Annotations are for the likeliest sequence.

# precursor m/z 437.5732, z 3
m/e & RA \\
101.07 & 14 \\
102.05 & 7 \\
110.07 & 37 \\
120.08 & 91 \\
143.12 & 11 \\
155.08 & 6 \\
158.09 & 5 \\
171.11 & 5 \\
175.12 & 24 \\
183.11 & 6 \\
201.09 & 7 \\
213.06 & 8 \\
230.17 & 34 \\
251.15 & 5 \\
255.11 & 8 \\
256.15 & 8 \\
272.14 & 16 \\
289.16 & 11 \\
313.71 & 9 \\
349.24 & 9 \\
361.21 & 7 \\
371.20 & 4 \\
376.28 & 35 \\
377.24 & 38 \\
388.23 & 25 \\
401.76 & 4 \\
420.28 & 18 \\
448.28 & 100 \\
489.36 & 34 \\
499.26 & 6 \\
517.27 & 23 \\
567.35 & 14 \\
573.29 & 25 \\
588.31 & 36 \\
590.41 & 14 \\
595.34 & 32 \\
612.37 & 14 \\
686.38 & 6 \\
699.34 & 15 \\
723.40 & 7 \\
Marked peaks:
  101.07 immonium Q
  102.05 immonium E
  120.08 immonium F
  158.09 y(1)-NH3
  175.12 y(1)
  201.09 internal-AE
  230.17 cleaved tag
  272.14 y(2)-NH3
  289.16 y(2)
  349.24 a(1)
  371.20 y(3)-NH3
  377.24 b(1)
  388.23 y(3)
  420.28 a(2)
  448.28 b(2)
  499.26 y(4)-H2O
  517.27 y(4)
  567.35 a(3)
  588.31 y(5)
  595.34 b(3)
  699.34 y(6)-NH3
  723.40 b(4)
Hits: {"[+229.1629]-FAFQAEVNR": 0.99}
Modified residues: a TMT 6/10/11-plex tag on the N-terminus | Mass error: -0.3 ppm | Share of listed intensity explained: 69% | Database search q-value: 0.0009 | Protein match: Endoplasmin (HSP90B1, P14625) | Taxon: Homo sapiens | Observed mass: 1309.698 Da

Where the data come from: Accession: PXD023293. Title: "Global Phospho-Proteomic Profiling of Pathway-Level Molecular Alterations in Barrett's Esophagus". The biological material was derived from Homo sapiens. Proteolytic enzyme: trypsin. The instrument was Q Exactive HF-X. The software merged each recognised isotope cluster into one peak at charge 1.